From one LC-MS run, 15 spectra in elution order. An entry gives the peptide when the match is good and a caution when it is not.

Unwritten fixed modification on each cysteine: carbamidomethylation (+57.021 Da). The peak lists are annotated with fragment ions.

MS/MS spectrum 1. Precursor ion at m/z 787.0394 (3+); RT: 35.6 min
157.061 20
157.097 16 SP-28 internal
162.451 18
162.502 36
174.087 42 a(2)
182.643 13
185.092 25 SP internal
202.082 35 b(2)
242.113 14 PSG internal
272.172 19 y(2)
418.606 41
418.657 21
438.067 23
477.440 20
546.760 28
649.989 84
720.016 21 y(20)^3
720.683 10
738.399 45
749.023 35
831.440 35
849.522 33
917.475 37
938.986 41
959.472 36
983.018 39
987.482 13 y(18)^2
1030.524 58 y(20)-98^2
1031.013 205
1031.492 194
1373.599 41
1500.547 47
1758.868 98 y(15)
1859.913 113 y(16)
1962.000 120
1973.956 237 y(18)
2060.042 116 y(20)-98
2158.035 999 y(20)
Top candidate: NSPSGGTWSSVVSGAHRPRS(+79.97)PR
How sure: low
Lower-ranked matches: NSPSGGTWSSVVS(+79.97)GAHRPRSPR (very low)
Localization is not certain.

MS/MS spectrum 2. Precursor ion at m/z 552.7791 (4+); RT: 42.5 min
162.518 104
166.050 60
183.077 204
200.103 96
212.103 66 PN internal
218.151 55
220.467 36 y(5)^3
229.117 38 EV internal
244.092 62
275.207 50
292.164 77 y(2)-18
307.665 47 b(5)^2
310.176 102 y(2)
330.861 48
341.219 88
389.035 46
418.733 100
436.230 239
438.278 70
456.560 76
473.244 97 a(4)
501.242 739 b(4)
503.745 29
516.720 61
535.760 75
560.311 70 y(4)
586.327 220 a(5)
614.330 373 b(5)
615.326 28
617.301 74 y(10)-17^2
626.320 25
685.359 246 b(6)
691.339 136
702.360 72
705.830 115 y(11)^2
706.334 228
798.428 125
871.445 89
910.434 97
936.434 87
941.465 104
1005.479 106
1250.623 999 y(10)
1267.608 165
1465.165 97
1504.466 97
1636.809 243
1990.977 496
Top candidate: DRTQIALCPNNHEVHIYK
How sure: high
Lower-ranked matches: none found
Error: -1.5 ppm; Share of listed intensity explained: 47%; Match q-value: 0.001

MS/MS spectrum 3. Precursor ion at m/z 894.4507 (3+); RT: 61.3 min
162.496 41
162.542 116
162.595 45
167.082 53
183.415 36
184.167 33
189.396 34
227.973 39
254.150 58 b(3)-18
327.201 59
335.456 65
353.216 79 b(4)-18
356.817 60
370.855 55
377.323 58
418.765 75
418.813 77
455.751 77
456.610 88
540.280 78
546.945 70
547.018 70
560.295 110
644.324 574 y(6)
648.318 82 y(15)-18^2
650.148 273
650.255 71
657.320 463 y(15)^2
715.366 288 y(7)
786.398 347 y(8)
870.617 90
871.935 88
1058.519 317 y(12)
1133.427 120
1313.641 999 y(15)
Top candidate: LASVPSGGAVAASSAAAPSAGGSAAAPAAEEK
How sure: low
Lower-ranked matches: none found

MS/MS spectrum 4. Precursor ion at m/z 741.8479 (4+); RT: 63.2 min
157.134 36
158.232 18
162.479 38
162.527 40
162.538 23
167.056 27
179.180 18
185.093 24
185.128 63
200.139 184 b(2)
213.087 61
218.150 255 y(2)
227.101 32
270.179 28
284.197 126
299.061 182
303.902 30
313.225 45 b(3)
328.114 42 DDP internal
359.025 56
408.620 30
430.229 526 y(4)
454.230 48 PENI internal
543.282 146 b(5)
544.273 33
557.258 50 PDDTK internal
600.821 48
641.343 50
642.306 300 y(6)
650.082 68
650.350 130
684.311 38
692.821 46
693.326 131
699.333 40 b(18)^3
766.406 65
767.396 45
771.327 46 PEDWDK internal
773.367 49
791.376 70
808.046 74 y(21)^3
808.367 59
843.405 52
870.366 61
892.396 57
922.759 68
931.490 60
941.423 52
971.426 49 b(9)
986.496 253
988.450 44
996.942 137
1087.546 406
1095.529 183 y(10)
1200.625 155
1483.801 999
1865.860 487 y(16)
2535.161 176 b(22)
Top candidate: AKIDDPDDTKPEDWDKPENIPDPDAK
How sure: high
Lower-ranked matches: none found
Error: -1.6 ppm; Share of listed intensity explained: 40%; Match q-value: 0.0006

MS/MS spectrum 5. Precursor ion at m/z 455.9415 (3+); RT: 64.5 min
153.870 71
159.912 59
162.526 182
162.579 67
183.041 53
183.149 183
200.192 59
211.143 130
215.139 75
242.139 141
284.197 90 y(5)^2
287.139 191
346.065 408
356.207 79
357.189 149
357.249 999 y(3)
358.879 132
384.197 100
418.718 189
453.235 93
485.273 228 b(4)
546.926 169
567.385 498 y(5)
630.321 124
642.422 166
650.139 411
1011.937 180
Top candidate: NKLEISNPIPIK
How sure: high
Lower-ranked matches: none found
Error: -0.1 ppm; Share of listed intensity explained: 35%; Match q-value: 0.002

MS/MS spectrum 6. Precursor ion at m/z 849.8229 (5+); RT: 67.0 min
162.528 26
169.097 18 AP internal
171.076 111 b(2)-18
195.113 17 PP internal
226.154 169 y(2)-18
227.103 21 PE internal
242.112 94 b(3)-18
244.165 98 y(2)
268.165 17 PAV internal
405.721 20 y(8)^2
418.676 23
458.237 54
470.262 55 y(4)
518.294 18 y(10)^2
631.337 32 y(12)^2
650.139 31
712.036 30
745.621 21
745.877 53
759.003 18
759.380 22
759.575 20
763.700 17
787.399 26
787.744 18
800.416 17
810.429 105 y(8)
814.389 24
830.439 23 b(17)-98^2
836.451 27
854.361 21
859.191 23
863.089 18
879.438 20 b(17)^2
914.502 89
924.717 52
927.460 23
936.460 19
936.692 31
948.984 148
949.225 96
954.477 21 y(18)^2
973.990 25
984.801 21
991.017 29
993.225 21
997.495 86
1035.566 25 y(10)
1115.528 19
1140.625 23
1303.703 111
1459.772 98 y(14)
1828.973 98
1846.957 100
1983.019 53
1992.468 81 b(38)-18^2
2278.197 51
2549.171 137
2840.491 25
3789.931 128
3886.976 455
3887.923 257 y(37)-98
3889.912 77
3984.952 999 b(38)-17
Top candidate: STAPPPPS(+79.97)PEPKPPVTPEPEPKPAVT(+79.97)PTPEPKPAATPEPK
How sure: very low
Lower-ranked matches: S(+79.97)TAPPPPSPEPKPPVTPEPEPKPAVT(+79.97)PTPEPKPAATPEPK (very low); S(+79.97)TAPPPPS(+79.97)PEPKPPVTPEPEPKPAVTPTPEPKPAATPEPK (very low); ST(+79.97)APPPPSPEPKPPVTPEPEPKPAVT(+79.97)PTPEPKPAATPEPK (very low)
Localization is not certain.

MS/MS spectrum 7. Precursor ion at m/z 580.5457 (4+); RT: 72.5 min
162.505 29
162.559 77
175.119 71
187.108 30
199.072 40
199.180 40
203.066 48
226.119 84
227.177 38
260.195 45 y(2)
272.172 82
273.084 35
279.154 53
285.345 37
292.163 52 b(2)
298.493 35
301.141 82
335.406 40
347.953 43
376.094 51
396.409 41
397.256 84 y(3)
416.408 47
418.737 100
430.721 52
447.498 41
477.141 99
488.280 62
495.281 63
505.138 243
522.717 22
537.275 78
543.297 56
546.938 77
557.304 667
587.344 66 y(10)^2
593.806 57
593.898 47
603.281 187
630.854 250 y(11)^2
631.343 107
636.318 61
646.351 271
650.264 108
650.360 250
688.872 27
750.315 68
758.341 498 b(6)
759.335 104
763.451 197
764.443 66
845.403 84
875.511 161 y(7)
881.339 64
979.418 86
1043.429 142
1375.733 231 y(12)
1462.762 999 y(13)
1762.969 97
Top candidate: YKTSYDVSDSGQLEHIVHLK
How sure: high
Lower-ranked matches: none found
Error: -0.3 ppm; Share of listed intensity explained: 34%; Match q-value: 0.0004

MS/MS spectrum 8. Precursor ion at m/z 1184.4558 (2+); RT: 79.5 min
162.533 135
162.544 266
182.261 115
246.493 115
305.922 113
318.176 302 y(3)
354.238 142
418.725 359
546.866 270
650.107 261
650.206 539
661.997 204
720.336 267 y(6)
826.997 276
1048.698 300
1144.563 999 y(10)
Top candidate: DNDTGCCGDNDPIDVCEIGNK
How sure: low
Lower-ranked matches: none found

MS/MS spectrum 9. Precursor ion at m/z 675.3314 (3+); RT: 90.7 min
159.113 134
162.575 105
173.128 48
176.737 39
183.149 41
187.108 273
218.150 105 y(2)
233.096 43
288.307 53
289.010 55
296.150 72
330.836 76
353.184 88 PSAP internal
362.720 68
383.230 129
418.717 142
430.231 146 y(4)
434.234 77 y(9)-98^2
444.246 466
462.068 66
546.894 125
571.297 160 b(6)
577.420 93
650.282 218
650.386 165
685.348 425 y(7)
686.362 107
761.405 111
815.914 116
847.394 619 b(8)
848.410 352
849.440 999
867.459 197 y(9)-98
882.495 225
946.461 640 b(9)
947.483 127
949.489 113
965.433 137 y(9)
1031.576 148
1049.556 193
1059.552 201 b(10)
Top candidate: RASGQAFEVILS(+79.97)PSAPDAK
How sure: high
Lower-ranked matches: none found
Error: -2.6 ppm; Share of listed intensity explained: 36%; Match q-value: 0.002

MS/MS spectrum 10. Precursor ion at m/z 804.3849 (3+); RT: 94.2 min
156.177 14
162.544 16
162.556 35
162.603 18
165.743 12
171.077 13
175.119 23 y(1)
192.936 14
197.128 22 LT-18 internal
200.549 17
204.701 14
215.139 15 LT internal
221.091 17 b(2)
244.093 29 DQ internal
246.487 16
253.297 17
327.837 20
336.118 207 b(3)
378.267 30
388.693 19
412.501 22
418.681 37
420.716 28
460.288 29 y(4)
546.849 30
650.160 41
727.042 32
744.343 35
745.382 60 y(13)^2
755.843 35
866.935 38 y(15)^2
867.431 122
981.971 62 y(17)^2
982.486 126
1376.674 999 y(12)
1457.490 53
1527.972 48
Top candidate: YGDLTEDQLPSCESLKDTIAR
How sure: high
Lower-ranked matches: none found
Error: +0.3 ppm; Share of listed intensity explained: 63%; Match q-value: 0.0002

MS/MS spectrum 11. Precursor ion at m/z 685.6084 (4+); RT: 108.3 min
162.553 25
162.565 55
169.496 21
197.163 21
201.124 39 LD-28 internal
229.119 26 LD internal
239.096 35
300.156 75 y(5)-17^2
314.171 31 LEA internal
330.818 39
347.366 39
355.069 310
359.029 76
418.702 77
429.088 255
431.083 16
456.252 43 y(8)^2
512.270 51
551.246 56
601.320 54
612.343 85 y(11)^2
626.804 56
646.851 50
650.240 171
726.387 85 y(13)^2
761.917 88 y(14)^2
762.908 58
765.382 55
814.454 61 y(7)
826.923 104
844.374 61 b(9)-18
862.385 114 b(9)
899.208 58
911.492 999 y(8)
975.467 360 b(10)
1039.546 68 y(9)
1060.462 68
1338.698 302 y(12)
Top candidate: KEGNSSGTTLLEALDAIQPPTRPTDK
How sure: high
Lower-ranked matches: none found
Error: -1.5 ppm; Share of listed intensity explained: 58%; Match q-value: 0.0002

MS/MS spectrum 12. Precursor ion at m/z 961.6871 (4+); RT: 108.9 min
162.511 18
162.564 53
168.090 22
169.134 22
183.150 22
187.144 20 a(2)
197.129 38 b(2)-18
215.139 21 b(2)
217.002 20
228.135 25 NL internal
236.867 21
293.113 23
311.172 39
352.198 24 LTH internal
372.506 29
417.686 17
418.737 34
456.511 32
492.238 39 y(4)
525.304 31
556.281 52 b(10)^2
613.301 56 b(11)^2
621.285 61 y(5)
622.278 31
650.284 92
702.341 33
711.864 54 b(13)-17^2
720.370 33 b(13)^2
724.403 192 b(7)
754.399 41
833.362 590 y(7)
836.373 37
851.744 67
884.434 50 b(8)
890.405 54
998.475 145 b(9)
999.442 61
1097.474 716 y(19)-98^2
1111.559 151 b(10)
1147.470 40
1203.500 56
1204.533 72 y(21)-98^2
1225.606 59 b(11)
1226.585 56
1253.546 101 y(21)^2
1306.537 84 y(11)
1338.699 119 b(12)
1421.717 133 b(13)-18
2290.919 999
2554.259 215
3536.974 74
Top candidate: TLTHSAICNLNITLPVYS(+79.97)KESDSEQEPDEETSR
How sure: low
Lower-ranked matches: TLTHSAICNLNITLPVYSKES(+79.97)DSEQEPDEETSR (low)
Localization is not certain.

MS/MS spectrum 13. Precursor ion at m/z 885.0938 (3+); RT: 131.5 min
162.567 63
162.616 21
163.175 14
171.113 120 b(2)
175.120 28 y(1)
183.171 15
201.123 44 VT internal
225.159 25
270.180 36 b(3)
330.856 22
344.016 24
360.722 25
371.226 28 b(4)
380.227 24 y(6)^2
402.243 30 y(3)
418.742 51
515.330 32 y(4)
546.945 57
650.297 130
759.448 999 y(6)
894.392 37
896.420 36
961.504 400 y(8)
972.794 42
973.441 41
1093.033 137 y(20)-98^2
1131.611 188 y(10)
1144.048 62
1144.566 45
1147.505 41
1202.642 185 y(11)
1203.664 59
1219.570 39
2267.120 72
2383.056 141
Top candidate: GLVTSSYS(+79.97)PEHNVAGISDPFLQVR
How sure: moderate
Lower-ranked matches: GLVTSS(+79.97)YSPEHNVAGISDPFLQVR (very low)
Localization is not certain.

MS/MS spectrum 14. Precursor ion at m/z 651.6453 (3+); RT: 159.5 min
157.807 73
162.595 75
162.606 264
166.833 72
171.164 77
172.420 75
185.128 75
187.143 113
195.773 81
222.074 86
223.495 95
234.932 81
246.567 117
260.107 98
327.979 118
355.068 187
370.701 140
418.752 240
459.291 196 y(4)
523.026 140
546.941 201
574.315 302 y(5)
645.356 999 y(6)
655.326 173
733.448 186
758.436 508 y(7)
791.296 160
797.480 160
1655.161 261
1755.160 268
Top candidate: VLNTGS(+79.97)DVEEALADALQK
How sure: very low
Lower-ranked matches: VLNT(+79.97)GSDVEEALADALQK (very low)
Localization is not certain.

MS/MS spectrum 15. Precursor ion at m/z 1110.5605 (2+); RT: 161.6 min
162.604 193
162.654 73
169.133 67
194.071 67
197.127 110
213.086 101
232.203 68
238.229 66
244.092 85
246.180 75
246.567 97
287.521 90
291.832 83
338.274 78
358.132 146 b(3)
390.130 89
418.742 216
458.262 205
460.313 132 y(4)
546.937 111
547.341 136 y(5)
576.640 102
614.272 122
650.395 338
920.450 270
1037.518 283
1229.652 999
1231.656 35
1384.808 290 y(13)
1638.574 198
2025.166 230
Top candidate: NQDLS(+79.97)PTPVEQASILSLVTK
How sure: low
Lower-ranked matches: NQDLSPT(+79.97)PVEQASILSLVTK (very low)
Localization is not certain.

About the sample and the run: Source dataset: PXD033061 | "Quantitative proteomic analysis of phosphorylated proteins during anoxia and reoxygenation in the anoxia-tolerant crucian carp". Source species: Carassius carassius. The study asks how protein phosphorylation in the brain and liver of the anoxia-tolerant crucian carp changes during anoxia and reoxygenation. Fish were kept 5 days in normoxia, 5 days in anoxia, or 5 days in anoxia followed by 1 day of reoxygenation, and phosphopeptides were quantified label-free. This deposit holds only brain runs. Conditions of this sample: material: brain; extract: phosphopeptides (TiO2 enrichment). For digestion, trypsin was used. MS instrument: Q Exactive.